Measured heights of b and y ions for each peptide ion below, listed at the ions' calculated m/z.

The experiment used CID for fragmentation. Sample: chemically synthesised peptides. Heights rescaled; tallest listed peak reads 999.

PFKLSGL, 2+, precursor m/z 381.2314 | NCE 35
132.102 : 70 [y1]
189.123 : 110 [y2]
245.128 : 200 [b2]
276.155 : 90 [y3]
287.173 : 10 [b5^2]
315.684 : 80 [b6^2]
373.223 : 50 [b3]
389.239 : 50 [y4]
486.307 : 100 [b4]
517.334 : 979 [y5]
573.340 : 80 [b5]
630.361 : 100 [b6]
664.403 : 999 [y6]

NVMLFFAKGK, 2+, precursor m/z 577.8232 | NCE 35
204.134 : 50 [y2]
214.119 : 160 [b2]
332.229 : 40 [y3]
345.159 : 260 [b3]
403.266 : 80 [y4]
405.747 : 20 [y7^2]
458.243 : 90 [b4]
471.267 : 230 [y8^2]
504.770 : 20 [b9^2]
520.802 : 110 [y9^2]
550.335 : 300 [y5]
605.312 : 50 [b5]
697.403 : 559 [y6]
752.380 : 30 [b6]
810.487 : 480 [y7]
823.417 : 50 [b7]
941.528 : 999 [y8]
951.512 : 20 [b8]
1008.534 : 30 [b9]

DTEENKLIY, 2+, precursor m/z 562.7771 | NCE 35
182.081 : 270 [y1]
295.165 : 100 [y2]
415.698 : 50 [b7^2]
454.740 : 20 [y7^2]
472.240 : 370 [b8^2]
475.167 : 10 [b4]
536.344 : 10 [y4]
650.387 : 20 [y5]
717.305 : 30 [b6]
779.430 : 30 [y6]
830.389 : 310 [b7]
908.472 : 30 [y7]
943.473 : 999 [b8]

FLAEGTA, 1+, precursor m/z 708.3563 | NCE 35
261.160 : 79 [b2]
332.197 : 102 [b3]
377.167 : 204 [y4]
448.204 : 318 [y5]
461.239 : 431 [b4]
518.261 : 216 [b5]
561.288 : 34 [y6]
619.309 : 999 [b6]

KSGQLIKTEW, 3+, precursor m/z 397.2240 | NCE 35
201.111 : 20 [b4^2]
205.097 : 180 [y1]
257.653 : 30 [b5^2]
282.145 : 20 [y4^2]
314.195 : 160 [b6^2]
338.687 : 110 [y5^2]
378.242 : 20 [b7^2]
401.214 : 40 [b4]
435.187 : 10 [y3]
493.287 : 999 [b9^2]
514.298 : 150 [b5]
531.285 : 30 [y9^2]
563.282 : 200 [y4]
627.382 : 40 [b6]
676.366 : 90 [y5]

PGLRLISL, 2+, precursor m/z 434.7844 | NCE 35
132.102 : 90 [y1]
155.081 : 40 [b2]
212.637 : 10 [b4^2]
219.134 : 569 [y2]
268.166 : 20 [b3]
269.179 : 60 [b5^2]
325.721 : 430 [b6^2]
332.218 : 30 [y3]
369.237 : 599 [b7^2]
424.267 : 80 [b4]
537.351 : 140 [b5]
601.403 : 60 [y5]
650.435 : 999 [b6]
714.487 : 110 [y6]
737.467 : 230 [b7]
771.509 : 220 [y7]

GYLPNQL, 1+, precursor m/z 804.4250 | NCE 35
260.160 : 20 [y2]
374.203 : 10 [y3]
471.256 : 999 [y4]
545.272 : 10 [b5]
584.340 : 200 [y5]
673.330 : 200 [b6]

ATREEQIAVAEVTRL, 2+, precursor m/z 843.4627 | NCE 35
329.193 : 20 [b3]
458.236 : 20 [b4]
488.319 : 80 [y4]
499.767 : 20 [b9^2]
587.278 : 80 [b5]
617.362 : 20 [y5]
688.399 : 70 [y6]
715.337 : 30 [b6]
757.420 : 30 [y13^2]
777.915 : 150 [b14^2]
787.467 : 999 [y7]
807.944 : 20 [y14^2]
828.421 : 40 [b7]
858.504 : 90 [y8]
899.458 : 40 [b8]
971.588 : 60 [y9]
998.527 : 70 [b9]
1069.564 : 50 [b10]
1099.647 : 130 [y10]
1198.606 : 140 [b11]
1228.690 : 50 [y11]
1297.675 : 30 [b12]
1357.732 : 50 [y12]